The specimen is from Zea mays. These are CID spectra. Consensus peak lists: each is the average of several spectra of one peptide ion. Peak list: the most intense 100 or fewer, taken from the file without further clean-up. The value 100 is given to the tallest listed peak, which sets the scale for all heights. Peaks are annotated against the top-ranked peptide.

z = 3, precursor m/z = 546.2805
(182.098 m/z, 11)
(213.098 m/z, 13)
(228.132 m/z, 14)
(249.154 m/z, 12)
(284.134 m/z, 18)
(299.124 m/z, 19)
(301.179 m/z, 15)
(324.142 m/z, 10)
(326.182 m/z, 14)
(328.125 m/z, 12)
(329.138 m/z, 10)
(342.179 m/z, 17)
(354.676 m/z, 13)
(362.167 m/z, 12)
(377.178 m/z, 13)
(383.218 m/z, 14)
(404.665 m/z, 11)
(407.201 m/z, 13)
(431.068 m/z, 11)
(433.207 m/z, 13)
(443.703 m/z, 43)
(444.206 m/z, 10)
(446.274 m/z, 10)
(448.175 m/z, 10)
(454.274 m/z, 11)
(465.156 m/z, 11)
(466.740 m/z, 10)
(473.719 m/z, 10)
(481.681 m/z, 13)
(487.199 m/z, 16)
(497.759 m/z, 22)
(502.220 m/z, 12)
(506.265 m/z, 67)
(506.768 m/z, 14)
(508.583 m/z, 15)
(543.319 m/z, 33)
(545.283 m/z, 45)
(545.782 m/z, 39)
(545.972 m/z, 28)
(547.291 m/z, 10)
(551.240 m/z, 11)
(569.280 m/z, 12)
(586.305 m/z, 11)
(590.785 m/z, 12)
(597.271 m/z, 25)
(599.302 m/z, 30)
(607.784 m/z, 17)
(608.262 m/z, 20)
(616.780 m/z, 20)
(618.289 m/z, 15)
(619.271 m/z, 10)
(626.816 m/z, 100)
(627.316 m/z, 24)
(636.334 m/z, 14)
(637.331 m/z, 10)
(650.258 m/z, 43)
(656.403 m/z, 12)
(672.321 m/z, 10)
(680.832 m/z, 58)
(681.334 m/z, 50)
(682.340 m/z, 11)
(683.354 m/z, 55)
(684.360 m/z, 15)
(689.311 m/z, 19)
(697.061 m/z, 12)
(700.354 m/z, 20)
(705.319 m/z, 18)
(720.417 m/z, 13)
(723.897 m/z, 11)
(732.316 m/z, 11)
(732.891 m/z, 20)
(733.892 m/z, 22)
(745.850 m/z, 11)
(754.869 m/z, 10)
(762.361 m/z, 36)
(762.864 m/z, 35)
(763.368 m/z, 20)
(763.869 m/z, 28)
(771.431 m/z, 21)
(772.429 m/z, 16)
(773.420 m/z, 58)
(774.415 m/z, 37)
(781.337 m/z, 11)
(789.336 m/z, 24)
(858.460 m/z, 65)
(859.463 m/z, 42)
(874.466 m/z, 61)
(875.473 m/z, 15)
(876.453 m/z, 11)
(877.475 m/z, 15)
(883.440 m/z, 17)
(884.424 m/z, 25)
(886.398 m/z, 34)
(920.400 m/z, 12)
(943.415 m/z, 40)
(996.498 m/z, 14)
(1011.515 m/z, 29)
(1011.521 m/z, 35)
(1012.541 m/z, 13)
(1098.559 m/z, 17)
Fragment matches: y4+ 454.274, y7+ +GYV 773.420, y8+ +T 874.466, y9+ +H 1011.521, y9++ 506.265, y10++ +W 599.302, y11++ +Y 680.832, y12++ +Y 762.361, y12+++ 508.583, b11++ 689.311, b12++ +L 745.850, y10-NH3++ 590.785, y11-NH3++ 672.321, a2+ 249.154, internal-GYVG 377.178, internal-YWH 487.199, internal-YYWH 650.258, y9++ iso1 506.768, y11++ iso1 681.334, y12++ iso1 762.864, y12++ iso2 763.368, y12++ iso3 763.869, y7+ iso1 774.415, y8+ iso1 875.473, y9+ iso1 1012.541
Proposed peptides: {"IYYWHTGYVGHLK": "confident"}
Modified residues: none
Formula: C81H109N19O18
Share of listed intensity explained: 33%
Bond coverage: 9 of 12
Residues whose order the peaks leave open: G7-V9, G10-H11